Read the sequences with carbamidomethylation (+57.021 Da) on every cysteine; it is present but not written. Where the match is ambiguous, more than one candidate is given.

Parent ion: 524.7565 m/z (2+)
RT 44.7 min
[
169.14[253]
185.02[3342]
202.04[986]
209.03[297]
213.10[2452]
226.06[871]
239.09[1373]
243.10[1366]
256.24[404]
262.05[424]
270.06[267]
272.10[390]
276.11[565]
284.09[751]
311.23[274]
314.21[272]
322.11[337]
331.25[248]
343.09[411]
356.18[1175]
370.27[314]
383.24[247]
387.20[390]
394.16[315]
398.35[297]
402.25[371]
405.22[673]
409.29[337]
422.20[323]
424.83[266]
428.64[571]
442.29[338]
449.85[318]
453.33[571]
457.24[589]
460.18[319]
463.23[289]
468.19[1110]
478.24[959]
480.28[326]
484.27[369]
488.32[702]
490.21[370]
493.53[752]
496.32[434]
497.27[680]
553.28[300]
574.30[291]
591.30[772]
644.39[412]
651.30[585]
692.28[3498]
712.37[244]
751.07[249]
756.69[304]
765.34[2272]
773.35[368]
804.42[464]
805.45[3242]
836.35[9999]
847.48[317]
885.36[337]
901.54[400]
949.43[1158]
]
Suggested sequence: VLANMDEEK
Posterior probability: 0.99
Modifications: none
Calculated monoisotopic mass: 1047.4907 Da
Error: +7.4 ppm
Share of listed intensity explained: 44%
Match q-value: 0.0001
Residues the ladder does not order: M5-D6, E8-K9
Annotation:
  276.11 y2
  405.22 y3
  651.30 y5
  765.34 y6
  836.35 y7
  949.43 y8
  213.10 b2
  398.35 b4
  644.39 b6
  773.35 b7
  387.20 y3-H2O
  885.36 b8-NH3
  185.02 a2
  256.24 a3
  370.27 a4

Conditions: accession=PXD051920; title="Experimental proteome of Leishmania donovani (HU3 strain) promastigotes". Species: Leishmania donovani. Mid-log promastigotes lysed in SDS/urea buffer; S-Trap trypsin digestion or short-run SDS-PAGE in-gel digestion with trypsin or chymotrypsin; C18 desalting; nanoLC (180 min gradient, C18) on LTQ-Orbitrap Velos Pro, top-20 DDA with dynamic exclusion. The sample: strain: HU3; material: promastigote cells; time: mid-logarithmic growth phase; medium: RPMI with 10% fetal bovine serum and hemin. Proteins were digested with trypsin. MS used: LTQ Orbitrap Velos. MS2 resolution: low (0.5 m/z tolerance).